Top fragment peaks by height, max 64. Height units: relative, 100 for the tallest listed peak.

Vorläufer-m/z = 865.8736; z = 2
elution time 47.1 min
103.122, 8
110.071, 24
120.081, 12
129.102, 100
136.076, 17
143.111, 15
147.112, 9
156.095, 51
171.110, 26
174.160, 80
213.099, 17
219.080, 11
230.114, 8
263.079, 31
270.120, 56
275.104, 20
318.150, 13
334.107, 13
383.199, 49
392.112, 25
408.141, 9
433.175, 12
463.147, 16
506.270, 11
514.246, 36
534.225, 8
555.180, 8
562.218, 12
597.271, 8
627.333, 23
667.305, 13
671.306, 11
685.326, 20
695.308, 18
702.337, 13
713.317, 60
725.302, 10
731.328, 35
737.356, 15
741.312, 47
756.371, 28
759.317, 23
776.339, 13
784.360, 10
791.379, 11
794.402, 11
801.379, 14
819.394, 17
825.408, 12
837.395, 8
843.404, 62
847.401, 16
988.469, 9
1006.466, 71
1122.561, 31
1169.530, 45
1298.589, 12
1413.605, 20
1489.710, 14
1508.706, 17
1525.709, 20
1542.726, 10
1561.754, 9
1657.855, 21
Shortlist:
  VAM(ox)DEYYSELMLGGH (99%)
PTMs: oxidation on M3
Chemical formula: C75H111N17O26S2
Calculated mass: 1729.7328 Da
Precursor mass error: -0.1 ppm
Matched intensity: 42%
Backbone bonds with an ion: 12 of 14
Cleavage: one end was not made by the enzyme
Peaks accounted for:
| m/z | ion |
|---|---|
| 213.10 | y2 |
| 270.12 | y3 |
| 383.20 | y4 |
| 514.25 | y5 |
| 627.33 | y6 |
| 756.37 | y7 |
| 843.40 | y8 |
| 1006.47 | y9 |
| 1169.53 | y10 |
| 1298.59 | y11 |
| 1413.61 | y12 |
| 171.11 | b2 |
| 318.15 | b3 |
| 433.18 | b4 |
| 562.22 | b5 |
| 825.41 | y8-H2O |
| 988.47 | y9-H2O |
| 534.23 | a5 |
| 334.11 | internal-AM(ox)D |
| 392.11 | internal-M(ox)DE |
| 408.14 | internal-DEY |
| 463.15 | internal-AM(ox)DE |
| 555.18 | internal-M(ox)DEY |
| 110.07 | imm(H) |
| 136.08 | imm(Y) |

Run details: Protease for the digest: trypsin.